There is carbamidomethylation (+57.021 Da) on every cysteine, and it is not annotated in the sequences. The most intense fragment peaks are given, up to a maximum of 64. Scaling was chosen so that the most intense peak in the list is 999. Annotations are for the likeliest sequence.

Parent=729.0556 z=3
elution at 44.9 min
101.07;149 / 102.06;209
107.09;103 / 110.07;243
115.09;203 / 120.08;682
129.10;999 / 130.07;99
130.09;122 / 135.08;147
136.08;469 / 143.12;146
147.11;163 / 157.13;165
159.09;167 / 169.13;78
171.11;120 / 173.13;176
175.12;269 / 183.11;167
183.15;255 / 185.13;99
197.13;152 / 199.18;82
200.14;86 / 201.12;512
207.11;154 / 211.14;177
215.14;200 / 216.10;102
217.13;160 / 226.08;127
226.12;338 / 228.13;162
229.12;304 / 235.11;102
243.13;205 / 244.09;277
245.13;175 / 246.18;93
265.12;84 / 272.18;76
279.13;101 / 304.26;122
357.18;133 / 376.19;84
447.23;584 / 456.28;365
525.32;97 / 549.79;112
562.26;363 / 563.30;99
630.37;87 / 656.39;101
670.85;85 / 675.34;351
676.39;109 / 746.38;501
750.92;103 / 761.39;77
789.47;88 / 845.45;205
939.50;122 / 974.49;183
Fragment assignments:
| m/z | ion |
|---|---|
| 129.10 | b_2++ |
| 447.23 | y_4 |
| 746.38 | y_7 |
| 562.26 | y_5 |
| 675.34 | y_6 |
| 175.12 | y_1 |
| 102.06 | imm E |
| 845.45 | y_8 |
| 974.49 | y_9 |
| 101.07 | imm Q |
| 357.18 | int(QDI) |
| 549.79 | b_9++ |
| 670.85 | b_11++ |
Matches: {"KKLEQDINELEVALDSANR": "99%"}
Modifications: none
Monoisotopic mass: 2184.1386 Da
Precursor error: +2.9 ppm

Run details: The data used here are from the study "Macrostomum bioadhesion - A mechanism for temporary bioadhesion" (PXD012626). Source organism: Macrostomum lignano. Sample details: strain: DV1. The peptides come from proteins digested with trypsin. Recorded with HCD fragmentation (instrument: Q Exactive).